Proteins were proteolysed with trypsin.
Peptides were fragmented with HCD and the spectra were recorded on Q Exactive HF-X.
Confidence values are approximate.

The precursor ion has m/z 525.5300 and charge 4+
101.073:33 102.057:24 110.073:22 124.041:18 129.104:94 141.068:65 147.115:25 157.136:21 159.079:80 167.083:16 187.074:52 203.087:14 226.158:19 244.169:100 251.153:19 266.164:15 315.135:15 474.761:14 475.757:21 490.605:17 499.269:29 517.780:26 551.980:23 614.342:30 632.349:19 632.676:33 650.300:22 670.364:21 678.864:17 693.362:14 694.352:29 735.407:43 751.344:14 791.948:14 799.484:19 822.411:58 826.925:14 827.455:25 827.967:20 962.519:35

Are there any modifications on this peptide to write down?
Nope.

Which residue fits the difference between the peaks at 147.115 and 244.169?
The gap is 97.054, which matches proline (P), residue mass 97.053.

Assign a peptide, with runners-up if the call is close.
GEQMAILEHKPNHQLEPK - 99%

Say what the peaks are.
immonium Q 101.073
immonium E 102.057
immonium H 110.073
y_1-H2O 129.104
y_1 147.115
a_2 159.079
b_2 187.074
int MA 203.087
y_2-H2O 226.158
y_2 244.169
int HK 266.164
b_3 315.135
y_12^3 490.605
y_14^3 551.980
y_10^2 614.342
y_11^2 678.864
y_12^2 735.407
y_13^2 791.948
y_8 962.519